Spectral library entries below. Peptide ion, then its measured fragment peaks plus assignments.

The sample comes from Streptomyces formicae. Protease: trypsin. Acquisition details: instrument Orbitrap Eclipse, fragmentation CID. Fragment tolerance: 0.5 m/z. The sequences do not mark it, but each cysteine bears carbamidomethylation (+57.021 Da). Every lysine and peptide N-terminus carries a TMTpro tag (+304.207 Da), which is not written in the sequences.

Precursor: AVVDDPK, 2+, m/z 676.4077
305.18 : 12
348.28 : 13
376.20 : 64 (b1)
428.24 : 10
442.20 : 19
451.29 : 26 (y1)
475.30 : 76 (b2)
515.84 : 11
547.81 : 19
548.37 : 1000 (y2)
549.36 : 82 (y2+i)
550.34 : 11
574.37 : 70 (b3)
580.17 : 13
623.71 : 18
631.80 : 13
634.46 : 50
634.83 : 24
636.31 : 16
640.83 : 16
641.24 : 38
641.68 : 67
644.32 : 28
645.36 : 17
648.43 : 23
654.83 : 14
655.66 : 14
658.31 : 53
663.40 : 121 (y3)
664.38 : 24 (y3+i)
667.35 : 87 (precursor-H2O^2)
667.92 : 13
689.44 : 160 (b4)
690.36 : 17 (b4+i)
778.37 : 48 (y4)
803.59 : 12
804.04 : 30
804.45 : 889 (b5)
805.40 : 100 (b5+i)
877.48 : 77 (y5)
935.87 : 14
936.41 : 23
936.93 : 13
976.56 : 70 (y6)
1047.68 : 13
1122.63 : 17
1190.67 : 42
1191.64 : 67
1192.61 : 24
1193.63 : 25
1194.67 : 60
1195.66 : 60
1196.60 : 58
1197.64 : 74
Reliability: near certain, 99%